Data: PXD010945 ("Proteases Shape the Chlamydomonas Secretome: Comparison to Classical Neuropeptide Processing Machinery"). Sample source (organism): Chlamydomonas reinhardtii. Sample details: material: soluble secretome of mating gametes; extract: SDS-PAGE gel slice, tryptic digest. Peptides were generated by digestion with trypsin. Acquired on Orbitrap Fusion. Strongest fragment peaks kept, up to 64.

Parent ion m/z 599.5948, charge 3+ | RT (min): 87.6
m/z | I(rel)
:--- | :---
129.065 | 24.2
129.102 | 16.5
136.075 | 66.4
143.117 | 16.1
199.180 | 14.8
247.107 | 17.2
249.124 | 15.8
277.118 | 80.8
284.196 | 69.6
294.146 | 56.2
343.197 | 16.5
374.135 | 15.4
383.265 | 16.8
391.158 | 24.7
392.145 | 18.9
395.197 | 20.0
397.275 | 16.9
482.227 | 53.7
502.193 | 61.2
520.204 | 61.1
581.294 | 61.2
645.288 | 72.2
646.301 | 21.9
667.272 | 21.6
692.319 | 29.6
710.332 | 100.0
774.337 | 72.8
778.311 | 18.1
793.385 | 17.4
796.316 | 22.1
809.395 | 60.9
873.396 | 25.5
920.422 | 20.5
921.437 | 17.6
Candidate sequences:
1. QDFEFEQVEYSTM[Oxidation]K (confidence 0.99)
Precursor mass error: +0.8 ppm
Share of listed intensity explained: 70%
Backbone bonds with an ion: 10 of 13
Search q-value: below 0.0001
Protein match: glutathione transferase (CHLRE_17g742450v5, A0A2K3CRT9)
Organism: Chlamydomonas reinhardtii
Residues the ladder does not order: Q1-F3, M13-K14
Fragment matches: 294.146 -> y2+; 395.197 -> y3+; 482.227 -> y4+; 645.288 -> y5+; 774.337 -> y6+; 873.396 -> y7+; 391.158 -> b3+; 520.204 -> b4+; 667.272 -> b5+; 796.316 -> b6+; 129.102 -> y1-H2O+; 277.118 -> y2-NH3+; 581.294 -> y5-CH4SO+; 710.332 -> y6-CH4SO+; 374.135 -> b3-NH3+; 502.193 -> b4-H2O+; 778.311 -> b6-H2O+; 392.145 -> internal-DFE; 136.075 -> Imm-Y